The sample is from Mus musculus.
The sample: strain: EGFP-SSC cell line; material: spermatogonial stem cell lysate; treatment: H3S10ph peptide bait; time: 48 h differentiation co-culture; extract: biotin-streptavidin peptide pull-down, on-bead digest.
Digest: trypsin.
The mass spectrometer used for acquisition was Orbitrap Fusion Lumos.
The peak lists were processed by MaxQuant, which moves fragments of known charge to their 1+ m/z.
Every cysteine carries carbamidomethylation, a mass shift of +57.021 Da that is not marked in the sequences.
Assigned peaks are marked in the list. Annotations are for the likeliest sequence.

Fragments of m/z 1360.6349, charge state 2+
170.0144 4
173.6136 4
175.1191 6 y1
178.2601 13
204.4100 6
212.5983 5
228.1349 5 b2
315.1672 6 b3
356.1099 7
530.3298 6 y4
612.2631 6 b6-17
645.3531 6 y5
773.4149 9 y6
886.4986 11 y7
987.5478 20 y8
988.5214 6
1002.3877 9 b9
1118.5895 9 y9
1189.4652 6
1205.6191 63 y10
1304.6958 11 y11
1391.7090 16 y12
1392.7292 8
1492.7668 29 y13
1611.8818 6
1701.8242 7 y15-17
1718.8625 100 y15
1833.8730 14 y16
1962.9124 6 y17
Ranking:
- LNSANEEEDPETSVSMTLQDEILR (99%)
PTMs: none; Elemental formula: C111H182N30O47S; Theoretical neutral mass: 2719.2494 Da; Precursor mass error: +2.1 ppm; Intensity explained: 84%; Cleavages seen: 16 of 23; Protein match: WD repeat-containing protein 3 (Wdr3, Q8BHB4); Taxon: Mus musculus; Neutral mass: 2719.255 Da; Order not shown by the fragments: L1-N2, A4-E7, P10-E11, E21-L23